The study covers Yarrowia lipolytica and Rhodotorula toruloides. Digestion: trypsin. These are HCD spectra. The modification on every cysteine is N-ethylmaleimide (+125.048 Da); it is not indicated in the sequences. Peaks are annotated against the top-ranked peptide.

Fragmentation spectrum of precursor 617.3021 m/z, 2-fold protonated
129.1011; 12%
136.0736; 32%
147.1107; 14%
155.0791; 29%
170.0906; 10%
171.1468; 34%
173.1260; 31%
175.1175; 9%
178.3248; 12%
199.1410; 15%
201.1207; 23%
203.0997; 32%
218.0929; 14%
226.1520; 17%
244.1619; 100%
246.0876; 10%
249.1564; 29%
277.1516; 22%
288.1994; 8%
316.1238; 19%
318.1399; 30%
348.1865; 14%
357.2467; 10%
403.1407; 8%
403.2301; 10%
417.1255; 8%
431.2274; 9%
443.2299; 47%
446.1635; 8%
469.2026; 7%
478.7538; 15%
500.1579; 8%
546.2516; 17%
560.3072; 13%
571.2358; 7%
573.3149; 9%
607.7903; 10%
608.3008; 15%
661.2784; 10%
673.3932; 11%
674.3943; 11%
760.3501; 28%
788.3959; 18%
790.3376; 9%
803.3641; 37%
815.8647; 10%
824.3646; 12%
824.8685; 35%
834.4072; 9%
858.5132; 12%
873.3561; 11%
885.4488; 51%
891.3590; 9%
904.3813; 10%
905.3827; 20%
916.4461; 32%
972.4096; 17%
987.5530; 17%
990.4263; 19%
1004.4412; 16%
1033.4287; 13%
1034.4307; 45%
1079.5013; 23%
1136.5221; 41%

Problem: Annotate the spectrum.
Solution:
- 129.1011: y1-18
- 136.0736: immonium Y
- 147.1107: y1
- 155.0791: b2
- 226.1520: y2-18
- 244.1619: y2
- 318.1399: b3
- 546.2516: b5
- 573.3149: y5
- 661.2784: b6
- 803.3641: y7
- 873.3561: b8-18
- 891.3590: b8
- 916.4461: y8
- 972.4096: b9-18
- 990.4263: b9
- 1079.5013: y9
- 1136.5221: y10

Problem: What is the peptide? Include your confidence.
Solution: PGYLDDETVPK
Confidence in the match: confident

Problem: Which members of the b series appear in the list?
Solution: b2, b3, b5, b6, b8 and b9.